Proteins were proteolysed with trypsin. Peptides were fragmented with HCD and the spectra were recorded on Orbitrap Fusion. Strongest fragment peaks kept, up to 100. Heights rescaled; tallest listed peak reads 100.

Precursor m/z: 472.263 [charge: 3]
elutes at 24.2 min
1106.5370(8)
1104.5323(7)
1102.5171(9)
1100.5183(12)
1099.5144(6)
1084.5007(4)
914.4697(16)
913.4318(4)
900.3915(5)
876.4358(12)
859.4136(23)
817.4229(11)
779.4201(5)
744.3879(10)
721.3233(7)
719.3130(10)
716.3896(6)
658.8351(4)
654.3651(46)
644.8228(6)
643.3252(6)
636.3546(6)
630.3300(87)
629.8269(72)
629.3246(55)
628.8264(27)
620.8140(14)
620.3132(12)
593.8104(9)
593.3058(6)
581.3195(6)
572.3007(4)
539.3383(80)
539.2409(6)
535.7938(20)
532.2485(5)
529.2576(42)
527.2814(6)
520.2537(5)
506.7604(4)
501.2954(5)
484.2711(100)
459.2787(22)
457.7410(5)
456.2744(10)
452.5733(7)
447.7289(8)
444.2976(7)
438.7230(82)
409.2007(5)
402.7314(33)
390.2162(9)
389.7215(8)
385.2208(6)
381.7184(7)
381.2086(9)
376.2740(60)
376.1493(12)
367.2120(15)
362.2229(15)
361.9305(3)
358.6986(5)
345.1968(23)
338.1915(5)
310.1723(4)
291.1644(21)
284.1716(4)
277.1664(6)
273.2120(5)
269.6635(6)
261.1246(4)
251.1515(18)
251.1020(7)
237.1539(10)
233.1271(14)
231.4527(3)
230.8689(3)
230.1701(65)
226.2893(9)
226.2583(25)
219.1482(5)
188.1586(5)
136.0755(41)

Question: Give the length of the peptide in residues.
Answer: 7 residues in total.

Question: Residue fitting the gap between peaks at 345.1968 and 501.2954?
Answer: gap=156.0986; residue=arginine (R); residue mass=156.1011

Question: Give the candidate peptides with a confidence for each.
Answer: [TMT6plex]-DRPYDYK[TMT6plex] (99%)

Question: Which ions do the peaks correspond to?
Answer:
m/z 484.2711: b2-NH3
m/z 438.7230: b5(2+)
m/z 539.3383: y2
m/z 230.1701: tag ion
m/z 376.2740: y1
m/z 654.3651: y3
m/z 136.0755: immonium Y
m/z 859.4136: b5-NH3
m/z 345.1968: b1
m/z 291.1644: b3-NH3(2+)
m/z 535.7938: y6(2+)
m/z 251.1515: b2(2+)
m/z 914.4697: y5
m/z 233.1271: int(PY-CO)
m/z 876.4358: b5
m/z 376.1493: int(PYD)
m/z 817.4229: y4
m/z 744.3879: b4-NH3
m/z 381.2086: b4(2+)
m/z 636.3546: y3-H2O
m/z 581.3195: b3-NH3
m/z 527.2814: y6-NH3(2+)
m/z 457.7410: y5(2+)
m/z 532.2485: int(RPYD)
m/z 501.2954: b2
m/z 520.2537: b6(2+)
m/z 261.1246: int(PY)